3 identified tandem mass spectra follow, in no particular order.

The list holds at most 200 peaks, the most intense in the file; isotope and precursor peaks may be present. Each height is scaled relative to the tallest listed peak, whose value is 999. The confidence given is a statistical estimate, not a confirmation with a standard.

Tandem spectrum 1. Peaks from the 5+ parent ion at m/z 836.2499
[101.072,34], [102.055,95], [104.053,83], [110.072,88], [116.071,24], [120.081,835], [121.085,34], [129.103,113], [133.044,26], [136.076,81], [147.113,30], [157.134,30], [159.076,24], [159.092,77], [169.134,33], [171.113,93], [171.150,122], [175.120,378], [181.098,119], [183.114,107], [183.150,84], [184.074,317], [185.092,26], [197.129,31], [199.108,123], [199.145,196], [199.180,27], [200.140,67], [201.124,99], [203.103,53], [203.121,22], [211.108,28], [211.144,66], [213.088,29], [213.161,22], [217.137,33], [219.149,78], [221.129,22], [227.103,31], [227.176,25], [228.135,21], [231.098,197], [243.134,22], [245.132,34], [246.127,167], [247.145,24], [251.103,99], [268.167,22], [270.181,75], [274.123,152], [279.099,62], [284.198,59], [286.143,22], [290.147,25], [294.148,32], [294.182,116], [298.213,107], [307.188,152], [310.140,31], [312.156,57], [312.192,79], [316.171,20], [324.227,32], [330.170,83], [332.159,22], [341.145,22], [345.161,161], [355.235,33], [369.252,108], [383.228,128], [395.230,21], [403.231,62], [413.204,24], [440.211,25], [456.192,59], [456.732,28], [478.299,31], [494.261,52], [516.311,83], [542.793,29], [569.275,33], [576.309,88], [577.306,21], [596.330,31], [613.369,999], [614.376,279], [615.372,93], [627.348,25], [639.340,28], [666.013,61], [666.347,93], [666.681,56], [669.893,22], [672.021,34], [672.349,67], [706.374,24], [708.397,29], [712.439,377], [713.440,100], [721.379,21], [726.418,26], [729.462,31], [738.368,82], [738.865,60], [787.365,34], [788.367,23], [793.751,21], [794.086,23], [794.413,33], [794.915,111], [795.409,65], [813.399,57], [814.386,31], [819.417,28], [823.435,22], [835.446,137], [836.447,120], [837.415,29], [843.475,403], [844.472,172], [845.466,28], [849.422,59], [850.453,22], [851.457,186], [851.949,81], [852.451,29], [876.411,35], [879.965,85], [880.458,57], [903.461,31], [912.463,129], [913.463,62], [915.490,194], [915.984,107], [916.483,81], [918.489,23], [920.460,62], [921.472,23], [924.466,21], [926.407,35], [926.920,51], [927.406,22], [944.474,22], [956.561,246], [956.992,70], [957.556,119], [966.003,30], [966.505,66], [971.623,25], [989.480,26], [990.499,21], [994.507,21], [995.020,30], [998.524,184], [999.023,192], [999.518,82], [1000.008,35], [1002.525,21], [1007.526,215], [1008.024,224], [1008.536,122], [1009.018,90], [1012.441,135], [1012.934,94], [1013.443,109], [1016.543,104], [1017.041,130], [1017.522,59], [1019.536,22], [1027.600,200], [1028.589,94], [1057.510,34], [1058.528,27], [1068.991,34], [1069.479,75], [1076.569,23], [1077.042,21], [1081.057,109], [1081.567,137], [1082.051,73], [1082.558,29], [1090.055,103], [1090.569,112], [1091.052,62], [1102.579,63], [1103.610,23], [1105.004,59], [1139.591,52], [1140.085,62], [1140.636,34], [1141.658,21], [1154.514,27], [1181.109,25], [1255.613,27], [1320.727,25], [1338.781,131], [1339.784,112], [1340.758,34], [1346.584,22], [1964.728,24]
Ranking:
  C[Carbamidomethyl]IAKPENVPETVHLLGATTFVTEVTEPTLALMVPLLDR via the M+2 peak, probability 99%
Explained peaks:
y1	175.120
y2	290.147
y3	403.231
y4	516.311
y5	613.369
y5²⁺	307.188
y6	712.439
y7	843.475
y8	956.561
y9	1027.600
y12	1338.781
y12²⁺	669.893
b2	274.123
b3	345.161
b7	813.399
b8	912.463
b8²⁺	456.732
b13²⁺	738.368
b14²⁺	794.915
b15²⁺	851.457
b16²⁺	879.965
b17²⁺	915.490
b18²⁺	966.003
b19²⁺	1016.543
b20²⁺	1090.055
b21²⁺	1139.591
b22³⁺	793.751
b25³⁺	903.461
b18-H2O²⁺	956.992
b19-H2O²⁺	1007.526
b20-H2O²⁺	1081.057
b22-H2O²⁺	1181.109
a1	133.044
a2	246.127
int VP-CO	169.134
int LG	171.113
int PT-H2O	181.098
int TV-H2O	183.114
int PL-CO	183.150
int TT-H2O	185.092
int VP	197.129
int PT	199.108
int LL-CO	199.180
int AK	200.140
int TV	201.124
int TT	203.103
int PL	211.144
int ET-H2O	213.088
int LM-CO	217.137
int FV-CO	219.149
int PE	227.103
int LL	227.176
int ET	231.098
int LM	245.132
int FV	247.145
int LLG	284.198
int PTL-H2O	294.182
int LAL	298.213
int PTL	312.192
int ALM	316.171
int PLL	324.227
int PEN	341.145
int LLGA	355.235
int PTLA	383.228
immonium E	102.055
immonium M	104.053
immonium H	110.072
immonium F	120.081
immonium F+i	121.085
y5+i	614.376
y6+i	713.440
b13²⁺+i	738.865
b22³⁺+i	794.086
y7+i	844.472
b8+i	913.463
b17²⁺+i	915.984
b17²⁺+2i	916.483
y8+i	957.556
b18²⁺+i	966.505
b19-H2O²⁺+i	1008.024
b19²⁺+i	1017.041
b20-H2O²⁺+i	1081.567
b21²⁺+i	1140.085
y12+i	1339.784

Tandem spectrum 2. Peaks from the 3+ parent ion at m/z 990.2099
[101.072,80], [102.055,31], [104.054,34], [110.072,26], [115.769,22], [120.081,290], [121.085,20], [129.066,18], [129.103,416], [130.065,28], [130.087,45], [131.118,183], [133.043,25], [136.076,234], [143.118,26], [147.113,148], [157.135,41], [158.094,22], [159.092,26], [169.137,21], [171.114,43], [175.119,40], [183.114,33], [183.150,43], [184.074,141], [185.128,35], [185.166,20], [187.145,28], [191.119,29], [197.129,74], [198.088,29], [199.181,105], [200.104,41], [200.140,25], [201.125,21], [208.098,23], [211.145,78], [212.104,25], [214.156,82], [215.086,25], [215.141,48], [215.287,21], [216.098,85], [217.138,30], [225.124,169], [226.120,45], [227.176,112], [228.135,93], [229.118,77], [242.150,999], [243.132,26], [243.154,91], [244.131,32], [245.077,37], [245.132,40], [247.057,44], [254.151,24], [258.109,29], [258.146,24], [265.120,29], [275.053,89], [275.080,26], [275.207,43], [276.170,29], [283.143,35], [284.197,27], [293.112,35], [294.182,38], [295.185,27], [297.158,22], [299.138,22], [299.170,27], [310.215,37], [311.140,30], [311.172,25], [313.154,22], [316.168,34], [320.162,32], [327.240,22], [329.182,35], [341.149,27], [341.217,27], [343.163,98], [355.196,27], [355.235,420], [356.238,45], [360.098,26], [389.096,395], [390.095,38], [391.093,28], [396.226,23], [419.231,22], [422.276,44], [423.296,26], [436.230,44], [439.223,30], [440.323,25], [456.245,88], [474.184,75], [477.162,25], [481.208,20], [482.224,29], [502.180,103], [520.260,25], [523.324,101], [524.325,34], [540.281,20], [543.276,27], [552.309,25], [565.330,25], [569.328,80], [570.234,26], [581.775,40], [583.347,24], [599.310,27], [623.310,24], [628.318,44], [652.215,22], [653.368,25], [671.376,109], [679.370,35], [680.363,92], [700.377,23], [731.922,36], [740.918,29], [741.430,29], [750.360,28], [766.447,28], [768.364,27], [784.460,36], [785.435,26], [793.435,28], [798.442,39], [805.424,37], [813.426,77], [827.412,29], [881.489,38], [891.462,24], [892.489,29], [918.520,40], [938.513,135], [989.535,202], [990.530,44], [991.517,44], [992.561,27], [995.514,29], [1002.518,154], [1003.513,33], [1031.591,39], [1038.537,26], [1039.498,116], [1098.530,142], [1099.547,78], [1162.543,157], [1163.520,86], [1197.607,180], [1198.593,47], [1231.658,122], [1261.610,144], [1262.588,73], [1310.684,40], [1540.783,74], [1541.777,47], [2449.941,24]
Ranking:
  IQLIDNLLDKVNTLIVC[Carbamidomethyl]GGM[Oxidation]AFTFKK via the M+1 peak, probability 90%
Explained peaks:
y1	147.113
y2	275.207
y3	422.276
y4	523.324
y6	741.430
y9	1002.518
y10	1162.543
y10²⁺	581.775
y11	1261.610
b2	242.150
b3	355.235
b5	583.347
b13²⁺	740.918
y1-H2O	129.103
y1-NH3	130.087
y5-NH3	653.368
y8-CH4SO	881.489
y9-CH4SO	938.513
y11-CH4SO	1197.607
b2-NH3	225.124
b5-H2O	565.330
b6-H2O	679.370
b6-NH3	680.363
b13-H2O²⁺	731.922
a2	214.156
a3	327.240
int C[Carbamidomethyl]GG	275.080
int NTL-H2O	311.172
int AFT	320.162
int NTL	329.182
int NLL	341.217
int IDN	343.163
int LIDN	456.245
immonium Q	101.072
immonium M	104.054
immonium F	120.081
immonium C(cam)	133.043
immonium F+i	121.085
b2+i	243.154
b3+i	356.238
y4+i	524.325
y9+i	1003.513

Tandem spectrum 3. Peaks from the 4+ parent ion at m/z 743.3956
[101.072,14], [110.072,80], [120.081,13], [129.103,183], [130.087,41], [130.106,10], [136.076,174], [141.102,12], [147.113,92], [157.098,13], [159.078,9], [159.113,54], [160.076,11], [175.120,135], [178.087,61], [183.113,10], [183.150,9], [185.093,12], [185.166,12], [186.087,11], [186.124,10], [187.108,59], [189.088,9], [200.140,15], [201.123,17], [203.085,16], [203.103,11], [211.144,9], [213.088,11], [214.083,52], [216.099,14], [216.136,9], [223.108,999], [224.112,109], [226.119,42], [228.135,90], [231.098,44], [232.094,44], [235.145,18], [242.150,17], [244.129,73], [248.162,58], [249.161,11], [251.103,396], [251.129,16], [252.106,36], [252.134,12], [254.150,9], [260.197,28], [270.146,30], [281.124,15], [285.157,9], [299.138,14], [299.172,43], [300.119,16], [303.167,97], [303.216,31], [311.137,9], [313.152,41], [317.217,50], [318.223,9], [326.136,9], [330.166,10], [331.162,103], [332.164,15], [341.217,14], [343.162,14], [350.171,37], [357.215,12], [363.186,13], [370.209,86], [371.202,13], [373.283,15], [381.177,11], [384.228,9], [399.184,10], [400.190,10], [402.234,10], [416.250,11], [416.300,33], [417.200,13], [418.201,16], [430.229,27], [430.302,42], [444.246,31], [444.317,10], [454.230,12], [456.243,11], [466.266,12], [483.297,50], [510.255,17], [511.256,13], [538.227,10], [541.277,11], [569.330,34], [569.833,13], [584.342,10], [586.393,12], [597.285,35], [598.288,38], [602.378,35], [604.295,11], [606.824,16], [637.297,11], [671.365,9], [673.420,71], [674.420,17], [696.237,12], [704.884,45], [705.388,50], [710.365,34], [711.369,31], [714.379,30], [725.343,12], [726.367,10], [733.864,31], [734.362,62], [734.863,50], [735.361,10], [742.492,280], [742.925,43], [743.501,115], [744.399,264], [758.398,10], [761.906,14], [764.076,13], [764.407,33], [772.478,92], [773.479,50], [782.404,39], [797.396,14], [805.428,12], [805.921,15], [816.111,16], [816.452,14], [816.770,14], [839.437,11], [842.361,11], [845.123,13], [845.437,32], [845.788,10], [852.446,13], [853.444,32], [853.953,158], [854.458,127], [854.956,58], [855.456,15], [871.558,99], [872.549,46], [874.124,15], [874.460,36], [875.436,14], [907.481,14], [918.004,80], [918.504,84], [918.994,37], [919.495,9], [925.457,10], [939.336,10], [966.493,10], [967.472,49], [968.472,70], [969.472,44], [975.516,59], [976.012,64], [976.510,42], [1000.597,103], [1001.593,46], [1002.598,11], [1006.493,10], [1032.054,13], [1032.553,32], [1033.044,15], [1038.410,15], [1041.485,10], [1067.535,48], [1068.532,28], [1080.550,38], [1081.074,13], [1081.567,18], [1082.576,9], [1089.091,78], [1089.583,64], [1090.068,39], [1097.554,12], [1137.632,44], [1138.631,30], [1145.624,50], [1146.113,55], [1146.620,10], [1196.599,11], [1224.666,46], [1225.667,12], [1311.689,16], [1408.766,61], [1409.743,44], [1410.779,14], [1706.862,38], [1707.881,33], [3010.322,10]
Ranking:
  SYVSSGVINLDKPSNPSSHEVVAWIKR via the M+1 peak, probability 99%
Explained peaks:
y1	175.120
y2	303.216
y3	416.300
y4	602.378
y5	673.420
y6	772.478
y7	871.558
y8	1000.597
y9	1137.632
y9²⁺	569.330
y10	1224.666
y12	1408.766
y12²⁺	704.884
y13²⁺	761.906
y14²⁺	805.428
y15²⁺	853.953
y16²⁺	918.004
y17²⁺	975.516
y18²⁺	1032.054
y19²⁺	1089.091
y20²⁺	1145.624
y20³⁺	764.076
y22³⁺	816.111
y23³⁺	845.123
y24³⁺	874.124
b2	251.103
b3	350.171
y3-NH3²⁺	200.140
y15-NH3²⁺	845.437
y17-H2O²⁺	966.493
y19-NH3²⁺	1080.550
b20-NH3²⁺	1041.485
a2	223.108
int GV-CO	129.103
int GV	157.098
int VS-CO	159.113
int PS	185.093
int VS	187.108
int SSG-H2O	214.083
int DK-CO	216.136
int IN	228.135
int SSG	232.094
int DK	244.129
int PSN-H2O	281.124
int PSN	299.138
int VSSG	331.162
int INL	341.217
int NLD	343.162
int LDK	357.215
int INLD	456.243
int PSSHE	538.227
int PSSHEV	637.297
immonium H	110.072
immonium Y	136.076
int GV-CO+i	130.106
a2+i	224.112
b2+i	252.106
int VSSG+i	332.164
y9²⁺+i	569.833
y5+i	674.420
y12²⁺+i	705.388
y20³⁺+i	764.407
y6+i	773.479
y22³⁺+i	816.452
y15²⁺+i	854.458
y15²⁺+2i	854.956
y15²⁺+3i	855.456
y24³⁺+i	874.460
y16²⁺+i	918.504
y17²⁺+i	976.012
y17²⁺+2i	976.510
y8+i	1001.593
y8+2i	1002.598
y18²⁺+i	1032.553
y19²⁺+i	1089.583
y9+i	1138.631
y10+i	1225.667

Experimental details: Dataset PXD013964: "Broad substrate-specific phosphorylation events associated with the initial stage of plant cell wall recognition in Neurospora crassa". The origin of the sample is Neurospora crassa. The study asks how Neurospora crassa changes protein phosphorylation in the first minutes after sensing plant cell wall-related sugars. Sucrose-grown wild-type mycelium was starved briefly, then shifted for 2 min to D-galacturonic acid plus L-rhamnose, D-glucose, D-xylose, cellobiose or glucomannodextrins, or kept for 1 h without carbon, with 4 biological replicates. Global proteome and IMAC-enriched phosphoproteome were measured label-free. Sample conditions: strain: FGSC 2489; genotype: wild type; medium: Vogel's salts, pre-grown on 2% sucrose; treatment: cellobiose; dose: 0.5%; time: 2 minute. Cleavage enzyme: trypsin. Data were collected on Q Exactive.